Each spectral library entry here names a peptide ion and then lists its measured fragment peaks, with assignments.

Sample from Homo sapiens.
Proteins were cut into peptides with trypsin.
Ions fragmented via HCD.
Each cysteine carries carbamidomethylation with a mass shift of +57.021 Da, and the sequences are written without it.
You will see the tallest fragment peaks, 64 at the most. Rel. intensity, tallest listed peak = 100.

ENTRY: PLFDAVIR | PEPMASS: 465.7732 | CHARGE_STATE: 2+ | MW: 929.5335
[116.071,1],
[120.081,15] "F immonium",
[129.102,3],
[130.086,2],
[136.075,2],
[147.113,3],
[156.113,1],
[157.133,1],
[158.092,2] "y(1)-NH3",
[175.119,15] "y(1)",
[183.113,2],
[183.149,75] "a(2)",
[185.127,2],
[196.854,3],
[199.180,2],
[211.144,23] "b(2)",
[213.159,1] "VI internal",
[226.155,2],
[227.175,1],
[233.164,3],
[239.066,3],
[244.165,6],
[263.102,3] "FD internal",
[271.176,8] "y(2)-NH3",
[280.128,1],
[286.139,3] "DAV internal",
[286.174,4],
[288.202,2] "y(2)",
[334.139,8] "FDA internal",
[358.211,1] "b(3)",
[370.244,2] "y(3)-NH3",
[376.186,2] "LFD internal",
[387.270,3] "y(3)",
[399.221,1] "DAVI internal",
[405.212,3],
[433.208,4] "FDAV internal",
[441.281,2] "y(4)-NH3",
[444.282,1],
[447.223,2] "LFDA internal",
[458.307,47] "y(4)",
[473.240,2] "b(4)",
[518.297,1],
[544.276,1] "b(5)",
[546.291,2],
[555.316,1],
[556.309,2] "y(5)-NH3",
[566.366,2],
[573.334,29] "y(5)",
[702.373,2],
[703.375,4] "y(6)-NH3",
[720.402,100] "y(6)",
[816.461,2] "y(7)-NH3",
[833.486,50] "y(7)"
Conf.: 99%

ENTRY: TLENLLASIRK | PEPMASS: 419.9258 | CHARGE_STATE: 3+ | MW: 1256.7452
[101.072,12],
[102.056,14] "E immonium",
[110.072,6],
[120.082,52],
[129.103,10] "y(1)-H2O",
[130.087,8] "y(1)-NH3",
[133.044,7],
[136.076,4],
[142.123,4],
[143.119,11],
[147.113,10] "y(1)",
[149.024,26],
[159.114,7],
[167.034,4],
[167.083,9],
[169.135,6],
[173.056,4],
[173.129,4] "SI-CO internal",
[175.120,16],
[177.103,10],
[187.109,8],
[187.145,100] "a(2)",
[197.129,5] "b(2)-H2O",
[199.072,4],
[199.181,6],
[200.140,9] "y(3)-NH3++",
[201.124,4] "SI internal",
[215.140,24] "b(2)",
[226.084,10] "EN-H2O internal",
[228.135,5] "NL internal",
[240.135,5],
[243.135,5] "LE internal",
[244.094,25] "EN internal",
[287.688,5] "y(5)++",
[288.203,3],
[311.172,6],
[312.182,5],
[339.167,9] "LEN-H2O internal",
[357.179,15] "LEN internal",
[375.236,5],
[385.213,5],
[400.772,4] "y(7)++",
[416.301,4] "y(3)",
[425.265,8],
[446.274,13],
[457.797,6] "y(8)++",
[458.227,6] "b(4)",
[485.283,12],
[487.261,4],
[503.333,24] "y(4)",
[512.320,7],
[513.312,14] "y(9)-H2O++",
[522.316,18] "y(9)++",
[538.351,8],
[539.831,6],
[559.358,6],
[571.310,8] "b(5)",
[574.370,64] "y(5)",
[578.857,8] "y(10)++",
[609.385,11],
[625.409,6],
[687.453,30] "y(6)",
[769.414,9],
[800.537,8] "y(7)"
Conf.: 99%

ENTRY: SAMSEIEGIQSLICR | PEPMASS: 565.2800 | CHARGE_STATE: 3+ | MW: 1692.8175
[101.071,30] "Q immonium",
[102.055,27] "E immonium",
[104.053,54] "M immonium",
[110.072,17],
[120.081,86],
[127.087,8],
[129.066,9],
[129.102,52],
[130.065,8],
[130.086,8],
[131.082,53] "a(2)",
[131.117,8],
[133.086,59],
[136.076,34],
[143.118,29] "GI-CO internal",
[147.112,15],
[157.134,7],
[158.092,14] "y(1)-NH3",
[159.077,33] "b(2)",
[159.092,8],
[160.043,7],
[169.134,12],
[171.076,8],
[171.113,7] "GI internal",
[173.129,23] "SL-CO internal",
[175.119,56] "y(1)",
[177.112,14],
[178.053,31],
[187.071,11] "EG internal",
[197.128,13],
[198.087,10],
[199.071,10] "SE-H2O internal",
[201.123,22] "SL internal",
[215.139,11] "EI-CO internal",
[217.081,24] "SE internal",
[217.136,13],
[219.080,7] "MS internal",
[233.164,7],
[242.150,12] "IQ internal",
[243.133,13] "EI internal",
[254.150,9],
[274.124,7] "IC internal",
[300.156,11] "IEG internal",
[318.123,27] "y(2)-NH3",
[330.112,12] "MSE-H2O internal",
[330.166,10] "SEI internal",
[335.149,39] "y(2)",
[348.122,10] "MSE internal",
[357.141,8],
[379.705,17] "y(6)-H2O++",
[431.209,10] "y(3)-NH3",
[448.234,61] "y(3)",
[488.177,7] "b(5)-H2O",
[506.191,10] "b(5)",
[561.318,32] "y(4)",
[601.259,8] "b(6)-H2O",
[648.350,100] "y(5)",
[758.395,13] "y(6)-H2O",
[759.382,26] "y(6)-NH3",
[776.408,61] "y(6)",
[778.407,8],
[815.453,8],
[946.514,22] "y(8)",
[1075.544,9]
Conf.: 99%

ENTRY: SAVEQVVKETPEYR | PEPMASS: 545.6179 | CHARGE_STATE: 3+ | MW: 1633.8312
[101.072,17] "Q immonium",
[102.055,13] "E immonium",
[110.072,15],
[120.081,64],
[129.066,10],
[129.102,67],
[130.086,8],
[131.082,100] "a(2)",
[136.076,25] "Y immonium",
[141.102,8],
[143.118,10] "AV-CO internal",
[147.113,13],
[157.134,28],
[158.092,6] "y(1)-NH3",
[159.077,44] "b(2)",
[165.103,9],
[169.097,8],
[170.060,18],
[171.113,9] "AV internal",
[173.129,7],
[175.119,32] "y(1)",
[183.113,8],
[185.129,11],
[187.087,5],
[200.139,10] "QV-CO internal",
[201.124,19] "VE-CO internal",
[207.112,7],
[213.123,8],
[227.102,6] "PE internal",
[228.135,7] "QV internal",
[228.170,7] "VK internal",
[229.118,16] "VE internal",
[240.098,16] "EQ-H2O internal",
[249.160,7],
[258.109,21] "EQ internal",
[258.145,9] "b(3)",
[276.133,9],
[282.642,6] "y(4)++",
[311.170,5],
[321.156,6] "y(2)-NH3",
[338.182,41] "y(2)",
[339.168,10] "VEQ-H2O internal",
[357.176,30] "VEQ internal",
[417.218,6],
[456.243,9] "VEQV internal",
[461.734,7] "y(7)++",
[530.304,7],
[547.250,7] "y(4)-NH3",
[564.278,32] "y(4)",
[616.326,8] "y(10)-NH3++",
[631.352,28],
[647.326,8],
[665.325,26] "y(5)",
[689.356,7] "y(11)++",
[738.890,7] "y(12)++",
[742.388,7],
[759.410,11],
[776.348,6],
[794.365,31] "y(6)",
[815.419,12],
[906.477,20],
[922.462,37] "y(7)",
[1021.532,32] "y(8)",
[1120.600,10] "y(9)"
Conf.: 99%

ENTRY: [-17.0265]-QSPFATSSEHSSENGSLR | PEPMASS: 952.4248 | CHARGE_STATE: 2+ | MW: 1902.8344
[101.071,16] "Q immonium",
[102.055,12] "E immonium",
[110.072,53] "H immonium",
[112.087,11] "R-NH3 immonium",
[115.086,12],
[120.081,10] "F immonium",
[129.102,87],
[136.075,19],
[147.113,12],
[167.081,5] "SP-H2O internal",
[169.134,6],
[171.075,6] "a(2)",
[173.092,10] "AT internal",
[175.119,58] "y(1)",
[185.092,10] "SP internal",
[213.087,10],
[217.133,69] "PF-CO internal",
[230.113,5],
[240.097,6],
[245.129,37] "PF internal",
[258.108,6],
[278.113,44] "b(3)-H2O",
[292.165,6],
[296.124,96] "b(3)",
[316.166,23] "PFA internal",
[399.202,21],
[415.196,70] "a(4)",
[417.212,14] "PFAT internal",
[432.254,16] "y(4)",
[443.192,100] "b(4)",
[484.730,18] "y(9)-H2O++",
[493.735,16] "y(9)++",
[514.229,37] "b(5)",
[546.301,40] "y(5)",
[597.267,16] "b(6)-H2O",
[601.771,6] "y(11)++",
[615.279,28] "b(6)",
[636.781,6] "y(12)-NH3++",
[645.286,17] "y(12)++",
[675.339,15] "y(6)",
[684.298,11] "b(7)-H2O",
[695.816,19] "y(13)++",
[696.307,10],
[731.327,14] "y(14)++",
[762.375,49] "y(7)",
[839.776,6],
[849.406,92] "y(8)",
[853.379,11] "y(16)++",
[906.723,5],
[934.908,11],
[943.409,6] "parent-H2O++",
[943.911,16] "parent-NH3++",
[969.434,6] "y(9)-NH3",
[986.463,75] "y(9)",
[1055.447,11] "b(10)",
[1097.489,6] "y(10)-H2O",
[1115.509,30] "y(10)",
[1202.539,36] "y(11)",
[1272.551,5] "y(12)-NH3",
[1289.568,54] "y(12)",
[1291.562,10],
[1373.587,12] "y(13)-NH3",
[1390.622,38] "y(13)",
[1461.647,14] "y(14)"
Conf.: 99%